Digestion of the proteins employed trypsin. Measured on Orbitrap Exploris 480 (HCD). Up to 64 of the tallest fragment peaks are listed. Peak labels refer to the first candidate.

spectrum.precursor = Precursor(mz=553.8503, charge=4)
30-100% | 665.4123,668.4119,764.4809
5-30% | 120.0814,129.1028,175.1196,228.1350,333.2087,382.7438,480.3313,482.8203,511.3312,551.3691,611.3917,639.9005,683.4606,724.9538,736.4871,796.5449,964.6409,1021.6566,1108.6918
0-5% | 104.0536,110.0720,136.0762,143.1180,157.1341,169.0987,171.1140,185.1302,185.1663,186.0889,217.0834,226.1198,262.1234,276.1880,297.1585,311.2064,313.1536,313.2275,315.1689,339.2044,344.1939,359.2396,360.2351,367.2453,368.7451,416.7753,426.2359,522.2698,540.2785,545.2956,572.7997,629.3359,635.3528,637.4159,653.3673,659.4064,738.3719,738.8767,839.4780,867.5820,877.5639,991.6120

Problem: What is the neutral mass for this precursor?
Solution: 2211.372 Da, which is the difference m/z − 1.00728 multiplied by 4.

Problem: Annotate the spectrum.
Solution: 175.1196 [y1 +R]; 359.2396 [y3 +AL]; 683.4606 [y6 +KPV]; 796.5449 [y7 +I]; 867.5820 [y8 +A]; 964.6409 [y9 +P]; 482.8203 [y9++]; 1021.6566 [y10 +G]; 511.3312 [y10++]; 1108.6918 [y11 +S]; 611.3917 [y12++ +L]; 639.9005 [y13++ +G]; 668.4119 [y14++ +G]; 724.9538 [y15++ +I]; 367.2453 [b3 +RPL]; 480.3313 [b4 +L]; 551.3691 [b5 +A]; 276.1880 [b5++]; 665.4123 [b6 +N]; 333.2087 [b6++]; 764.4809 [b7 +V]; 382.7438 [b7++]; 877.5639 [b8 +I]; 991.6120 [b10 +GG]; 659.4064 [y14-H2O++]; 637.4159 [a6]; 736.4871 [a7]; 143.1180 [int IG-CO]; 157.1341 [int LA-CO]; 169.0987 [int PA]; 171.1140 [int IG]; 185.1302 [int LA]; 186.0889 [int AN]; 226.1198 [int GPA]; 228.1350 [int IGG]; 313.1536 [int SGPA]; 313.2275 [int AIK]; 315.1689 [int GGLS]; 339.2044 [int GPAI]

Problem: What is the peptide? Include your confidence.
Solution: RPLLANVIGGLSGPAIKPVALR (confident)

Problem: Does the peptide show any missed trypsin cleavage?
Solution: No missed sites.

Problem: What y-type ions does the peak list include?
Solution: y1, y3, y6, y7, y8, y9, y10, y11, y12, y13, y14 and y15.

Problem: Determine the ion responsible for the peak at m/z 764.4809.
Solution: What appears at m/z 764.4809 is b7, namely the first 7 residues (RPLLANV), charge 1+.